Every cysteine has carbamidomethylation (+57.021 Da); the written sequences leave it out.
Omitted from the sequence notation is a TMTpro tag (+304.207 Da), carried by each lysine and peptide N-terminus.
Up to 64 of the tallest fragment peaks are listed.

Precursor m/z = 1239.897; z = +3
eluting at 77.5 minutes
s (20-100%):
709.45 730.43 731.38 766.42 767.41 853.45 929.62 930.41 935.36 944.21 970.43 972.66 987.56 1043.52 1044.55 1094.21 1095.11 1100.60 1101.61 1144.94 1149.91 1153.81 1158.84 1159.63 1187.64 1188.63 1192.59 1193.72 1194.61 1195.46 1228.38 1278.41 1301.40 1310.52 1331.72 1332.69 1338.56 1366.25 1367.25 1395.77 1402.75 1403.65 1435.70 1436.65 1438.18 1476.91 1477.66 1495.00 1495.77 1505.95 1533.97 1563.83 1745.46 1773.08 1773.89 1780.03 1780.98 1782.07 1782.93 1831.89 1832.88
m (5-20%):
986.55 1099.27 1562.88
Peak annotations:
1158.84 b24++
766.42 y6
1094.21 b23++
1100.60 y10
1402.75 y14
1331.72 y13
1403.65 y14 M+1
1832.88 y19 M+1
1101.61 y10 M+1
972.66 b20++
1043.52 y9
1476.91 b32++
730.43 b5
1187.64 y11
1435.70 b14
1192.59 b11
970.43 b9-H2O
1831.89 y19
929.62 y7
944.21 b19++
1044.55 y9 M+1
767.41 y6 M+1
1338.56 b29++
1495.00 y33++
709.45 y5
1533.97 b34++
1188.63 y11 M+1
986.55 y8
Peptide matches:
  SGGSHGGGSGFGGESGGSYGGGEEASGSGGGYGGGSGK | 0.90
Share of listed intensity explained: 42%
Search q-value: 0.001
Neutral mass: 3716.669 Da
Termini: one end was not made by the enzyme
Stretches of unproven order: S1-H5, G6-F11, G12-E14, S15-Y19, G21-E23, S26-G27, G35-K38

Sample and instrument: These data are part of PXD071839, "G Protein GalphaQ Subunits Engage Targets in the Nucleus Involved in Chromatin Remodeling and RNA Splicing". Taxonomy: Homo sapiens. Conditions of this sample: strain: HEK293A; material: cells; extract: streptavidin pulldown of biotinylated proteins; multiplexed conditions: Galphaq(Q209L)-TurboID, Galphaq(wild type)-TurboID, TurboID-CaaX control. Digest: trypsin. Acquisition details: instrument Orbitrap Fusion, fragmentation CID. Fragment m/z values are accurate only to about 0.5.